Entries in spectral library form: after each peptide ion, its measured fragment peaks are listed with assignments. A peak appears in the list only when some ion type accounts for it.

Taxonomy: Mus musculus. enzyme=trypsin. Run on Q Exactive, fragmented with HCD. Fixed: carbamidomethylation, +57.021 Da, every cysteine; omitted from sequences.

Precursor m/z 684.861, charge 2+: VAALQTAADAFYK
120.081 32 imm F
129.103 31 y1-H2O
130.086 13 y1-NH3
136.076 29 imm Y
143.118 29 a2
147.113 18 y1
171.113 64 b2
242.150 100 b3
256.167 7 internal AAL
310.175 18 y2
384.227 8 internal AALQ
457.243 11 y3
498.742 10 y9-H2O²⁺
528.280 12 y4
643.318 10 y5
714.354 16 y6
785.380 17 y7
886.435 54 y8
997.470 27 y9-NH3
1014.480 22 y9
1015.491 25 y9 isotope
1127.578 12 y10
Confidence: 99%